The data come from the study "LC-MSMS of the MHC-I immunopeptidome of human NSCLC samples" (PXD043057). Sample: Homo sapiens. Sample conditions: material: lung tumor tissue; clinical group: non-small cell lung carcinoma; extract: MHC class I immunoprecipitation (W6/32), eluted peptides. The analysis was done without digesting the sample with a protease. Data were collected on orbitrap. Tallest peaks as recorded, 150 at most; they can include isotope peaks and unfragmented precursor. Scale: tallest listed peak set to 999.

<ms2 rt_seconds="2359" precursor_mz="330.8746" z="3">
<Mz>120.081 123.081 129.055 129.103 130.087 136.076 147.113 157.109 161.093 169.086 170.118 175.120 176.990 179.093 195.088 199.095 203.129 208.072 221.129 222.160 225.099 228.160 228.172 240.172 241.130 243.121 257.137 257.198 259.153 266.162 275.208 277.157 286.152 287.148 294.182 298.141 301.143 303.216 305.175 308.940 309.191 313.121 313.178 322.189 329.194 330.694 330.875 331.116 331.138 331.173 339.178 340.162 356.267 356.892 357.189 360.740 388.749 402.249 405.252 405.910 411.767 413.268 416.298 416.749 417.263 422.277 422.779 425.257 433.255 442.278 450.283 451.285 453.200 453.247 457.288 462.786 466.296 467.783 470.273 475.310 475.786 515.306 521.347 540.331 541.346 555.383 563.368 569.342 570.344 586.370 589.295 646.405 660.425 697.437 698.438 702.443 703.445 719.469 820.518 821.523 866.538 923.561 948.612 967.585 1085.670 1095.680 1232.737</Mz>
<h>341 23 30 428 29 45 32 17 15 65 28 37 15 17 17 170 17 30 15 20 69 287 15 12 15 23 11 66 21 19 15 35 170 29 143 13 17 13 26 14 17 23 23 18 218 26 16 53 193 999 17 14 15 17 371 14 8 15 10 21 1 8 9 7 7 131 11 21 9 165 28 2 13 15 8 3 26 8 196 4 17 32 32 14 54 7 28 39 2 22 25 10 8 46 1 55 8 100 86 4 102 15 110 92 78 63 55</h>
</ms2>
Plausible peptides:
1) REALVKKF (0.99)
Mods: none | Molecular formula: C46H79N13O11 | Calculated monoisotopic mass: 989.6022 Da | Precursor mass error: -0.2 ppm | Matched intensity: 33% | Cleavages seen: 6 of 7 | Neutral mass: 989.602 Da
Explained peaks: y2+ at 294.182; y3+ at 422.277; y4+ at 521.347; b2+ at 286.152; b3+ at 357.189; b4+ at 470.273; b5+ at 569.342; b6+ at 697.437; b7++ at 413.268; y2-NH3+ at 277.157; y3-NH3+ at 405.252; y3-NH3++ at 203.129; b3-H2O+ at 339.178; b3-NH3+ at 340.162; b4-NH3+ at 453.247; a3+ at 329.194; a4+ at 442.278; a5+ at 541.346; precursor+++ at 330.875; internal-VKK at 356.267; imm(F) at 120.081; b5+ iso1 at 570.344; b6+ iso1 at 698.438